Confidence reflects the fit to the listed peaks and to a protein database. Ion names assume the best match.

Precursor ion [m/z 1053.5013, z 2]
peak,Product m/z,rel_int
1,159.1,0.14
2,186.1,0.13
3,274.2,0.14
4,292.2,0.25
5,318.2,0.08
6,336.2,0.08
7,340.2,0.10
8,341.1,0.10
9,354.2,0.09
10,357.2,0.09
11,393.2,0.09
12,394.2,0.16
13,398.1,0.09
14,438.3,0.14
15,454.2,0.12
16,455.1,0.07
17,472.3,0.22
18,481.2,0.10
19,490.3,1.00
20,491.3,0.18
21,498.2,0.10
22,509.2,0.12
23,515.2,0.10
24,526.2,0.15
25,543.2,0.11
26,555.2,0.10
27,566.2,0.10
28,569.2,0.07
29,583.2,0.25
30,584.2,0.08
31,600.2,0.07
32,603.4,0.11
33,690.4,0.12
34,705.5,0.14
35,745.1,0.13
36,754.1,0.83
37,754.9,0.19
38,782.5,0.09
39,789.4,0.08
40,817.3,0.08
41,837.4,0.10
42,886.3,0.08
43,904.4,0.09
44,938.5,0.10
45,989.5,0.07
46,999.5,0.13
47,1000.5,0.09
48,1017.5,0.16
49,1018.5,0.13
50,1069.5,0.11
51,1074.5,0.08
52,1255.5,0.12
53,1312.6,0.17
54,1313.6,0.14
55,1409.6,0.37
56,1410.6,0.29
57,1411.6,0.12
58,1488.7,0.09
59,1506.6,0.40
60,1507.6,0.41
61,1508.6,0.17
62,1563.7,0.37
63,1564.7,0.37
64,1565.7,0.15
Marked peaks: 159.1 imm W; 186.1 b2; 274.2 y2-H2O; 292.2 y2; 340.2 b4-NH3; 357.2 b4; 393.2 y3; 472.3 y4-H2O; 490.3 y4; 491.3 y4 iso1; 515.2 a5; 526.2 b5-NH3; 543.2 b5; 583.2 b6-NH3; 584.2 b6-NH3 iso1; 600.2 b6; 603.4 y5; 690.4 y6; 705.5 y13^2; 754.1 y14^2; 782.5 y15^2; 837.4 y7; 938.5 y8; 1069.5 y9; 1255.5 y11; 1312.6 y12; 1313.6 y12 iso1; 1409.6 y13; 1410.6 y13 iso1; 1488.7 y14-H2O; 1506.6 y14; 1507.6 y14 iso1; 1563.7 y15; 1564.7 y15 iso1
Ranked matches:
* GQGNWGPPGGEMTFSIPTHK(+8.01) (0.99)
Monoisotopic mass: 2104.9880 Da
Intensity explained: 70%
Backbone bonds with an ion: 15 of 19
Protein: Far upstream element-binding protein 2 (KHSRP, Q92945)
Location: 416-435
Protein's organism: Homo sapiens
Neutral mass: 2104.988 Da
Order taken from the database: G1-Q2, G3-N4, G10-E11, H19-K20

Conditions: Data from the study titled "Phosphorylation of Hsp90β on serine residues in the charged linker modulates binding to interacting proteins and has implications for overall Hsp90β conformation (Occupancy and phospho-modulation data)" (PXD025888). Organism: Homo sapiens. MS/MS acquired on Orbitrap Fusion. MS2 resolution: low (0.5 m/z tolerance).